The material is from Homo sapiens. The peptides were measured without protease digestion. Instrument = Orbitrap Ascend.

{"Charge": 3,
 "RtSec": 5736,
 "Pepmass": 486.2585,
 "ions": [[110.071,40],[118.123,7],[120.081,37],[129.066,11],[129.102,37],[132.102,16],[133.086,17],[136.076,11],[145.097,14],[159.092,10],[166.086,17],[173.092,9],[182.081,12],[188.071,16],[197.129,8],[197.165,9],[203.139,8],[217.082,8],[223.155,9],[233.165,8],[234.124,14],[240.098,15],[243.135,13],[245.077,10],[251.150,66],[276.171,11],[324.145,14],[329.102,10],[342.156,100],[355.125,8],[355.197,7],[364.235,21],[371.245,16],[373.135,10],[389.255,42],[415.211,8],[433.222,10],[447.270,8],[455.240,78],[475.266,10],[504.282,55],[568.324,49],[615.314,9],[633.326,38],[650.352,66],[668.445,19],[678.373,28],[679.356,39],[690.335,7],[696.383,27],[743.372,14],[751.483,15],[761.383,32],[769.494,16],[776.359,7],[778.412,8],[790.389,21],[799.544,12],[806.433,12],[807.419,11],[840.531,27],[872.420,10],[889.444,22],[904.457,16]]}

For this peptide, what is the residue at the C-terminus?
W = tryptophan.

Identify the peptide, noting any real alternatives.
1. KFIDEQQILHW, probability 0.99

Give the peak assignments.
342.156 y2, 455.240 y3, 568.324 y4, 696.383 y5, 276.171 b2, 389.255 b3, 504.282 b4, 633.326 b5, 761.383 b6, 889.444 b7, 324.145 y2-H2O, 679.356 y5-NH3, 807.419 y6-NH3, 371.245 b3-H2O, 615.314 b5-H2O, 743.372 b6-H2O, 872.420 b7-NH3, 217.082 int. DE-CO, 223.155 int. LH-CO, 245.077 int. DE, 251.150 int. LH, 355.125 int. DEQ-H2O, 364.235 int. ILH, 373.135 int. DEQ, 110.071 immonium H, 120.081 immonium F, 159.092 immonium W

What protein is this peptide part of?
Mediator of RNA polymerase II transcription subunit 31 (MED31, Q9Y3C7), residues 95 to 105.

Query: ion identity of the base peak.
The peak at m/z 342.156 belongs to y2, i.e. the last 2 residues (HW), charge 1+.

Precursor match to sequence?
Against the calculated m/z of 486.2576, the error is +1.8 ppm.